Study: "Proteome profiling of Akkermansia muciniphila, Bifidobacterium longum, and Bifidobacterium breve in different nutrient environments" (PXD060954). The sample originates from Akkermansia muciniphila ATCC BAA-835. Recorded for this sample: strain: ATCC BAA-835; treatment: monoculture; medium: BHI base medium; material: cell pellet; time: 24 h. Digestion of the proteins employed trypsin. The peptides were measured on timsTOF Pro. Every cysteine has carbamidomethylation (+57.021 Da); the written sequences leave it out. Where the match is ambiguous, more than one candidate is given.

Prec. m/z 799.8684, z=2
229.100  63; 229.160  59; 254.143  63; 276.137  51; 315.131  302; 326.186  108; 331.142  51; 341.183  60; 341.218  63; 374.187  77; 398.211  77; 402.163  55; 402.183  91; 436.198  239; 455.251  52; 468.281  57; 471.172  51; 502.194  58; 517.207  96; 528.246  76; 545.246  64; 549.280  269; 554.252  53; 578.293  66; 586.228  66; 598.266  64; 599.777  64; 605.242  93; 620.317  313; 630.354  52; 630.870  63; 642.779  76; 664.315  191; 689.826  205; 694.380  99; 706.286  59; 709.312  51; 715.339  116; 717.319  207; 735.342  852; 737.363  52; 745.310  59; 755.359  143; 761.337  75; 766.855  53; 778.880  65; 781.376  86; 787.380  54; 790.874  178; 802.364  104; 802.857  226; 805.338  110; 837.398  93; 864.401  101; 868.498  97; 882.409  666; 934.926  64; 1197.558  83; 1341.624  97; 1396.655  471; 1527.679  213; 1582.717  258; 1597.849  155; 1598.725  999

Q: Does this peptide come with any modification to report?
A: Modifications to report: none.

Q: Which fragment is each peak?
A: 1598.725 [prec]; 735.342 [y6]; 882.409 [y7]; 1396.655 [y13]; 620.317 [y5]; 315.131 [int. AGAD]; 549.280 [y4]; 436.198 [y3]; 1527.679 [y14]; 717.319 [b8]; 689.826 [y13-H2O 2+]; 790.874 [prec-H2O 2+]; 864.401 [b9]; 517.207 [b6]; 402.183 [b5]; 1197.558 [y10]; 374.187 [a5]; 586.228 [b7-H2O]; 331.142 [b4]

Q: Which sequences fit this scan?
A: AMAGADSLFDAICTR
Probability correct: 99%

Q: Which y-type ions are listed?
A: y3, y4, y5, y6, y7, y10, y13 and y14.

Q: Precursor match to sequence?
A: The theoretical value, m/z 799.8687, yields a relative error of -0.4 ppm.